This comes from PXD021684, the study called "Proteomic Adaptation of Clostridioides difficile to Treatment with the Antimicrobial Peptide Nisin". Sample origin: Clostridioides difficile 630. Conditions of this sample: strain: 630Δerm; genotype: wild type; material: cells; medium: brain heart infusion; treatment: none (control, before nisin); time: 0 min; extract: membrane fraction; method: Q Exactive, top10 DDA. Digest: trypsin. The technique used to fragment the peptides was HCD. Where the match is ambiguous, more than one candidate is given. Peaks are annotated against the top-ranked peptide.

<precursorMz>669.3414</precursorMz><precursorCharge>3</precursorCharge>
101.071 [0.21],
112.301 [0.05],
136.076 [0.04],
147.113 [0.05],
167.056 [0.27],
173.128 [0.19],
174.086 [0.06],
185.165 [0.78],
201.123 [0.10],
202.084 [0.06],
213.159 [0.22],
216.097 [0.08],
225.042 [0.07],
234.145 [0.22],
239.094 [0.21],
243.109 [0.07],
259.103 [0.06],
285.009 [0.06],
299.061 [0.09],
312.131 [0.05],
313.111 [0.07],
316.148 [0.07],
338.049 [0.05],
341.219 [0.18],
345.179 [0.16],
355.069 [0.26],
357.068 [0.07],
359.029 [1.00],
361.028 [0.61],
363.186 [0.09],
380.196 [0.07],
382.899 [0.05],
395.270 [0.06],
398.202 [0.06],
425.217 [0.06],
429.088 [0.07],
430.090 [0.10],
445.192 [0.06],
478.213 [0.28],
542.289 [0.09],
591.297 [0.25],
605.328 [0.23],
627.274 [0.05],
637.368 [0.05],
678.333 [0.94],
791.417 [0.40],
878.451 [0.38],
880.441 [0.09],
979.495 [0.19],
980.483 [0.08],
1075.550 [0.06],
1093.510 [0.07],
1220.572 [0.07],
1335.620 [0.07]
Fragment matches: 678.333 -> y6 | 185.165 -> a2 | 791.417 -> y7 | 878.451 -> y8 | 478.213 -> y4 | 591.297 -> y5 | 213.159 -> b2 | 234.145 -> y2 | 101.071 -> imm. Q | 979.495 -> y9 | 173.128 -> int(SI-28) | 341.219 -> b3 | 345.179 -> y3-18 | 201.123 -> int(SI) | 542.289 -> b5 | 363.186 -> y3 | 216.097 -> int(NT) | 1220.572 -> y12-17 | 316.148 -> int(SLD) | 243.109 -> int(QN) | 174.086 -> int(NS-28) | 259.103 -> int(NSG) | 202.084 -> int(NS) | 445.192 -> int(SLDE) | 147.113 -> y1 | 637.368 -> b6-18
What it could be: {"LVQNSINSGNTSISLDESK": "secure, 99%"}
PTMs: none; Elemental formula: C82H140N24O34; Monoisotopic mass: 2004.9964 Da; Error: +3.0 ppm; Bond coverage: 12 of 18; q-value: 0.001; Source protein: L,D-TPase catalytic domain-containing protein (CD630_29630, Q184F4); Position in protein: 187-205; Taxon: Clostridioides difficile; Precursor neutral mass: 2005.002 Da; Order not shown by the fragments: L1-V2, N4-S5, I6-N10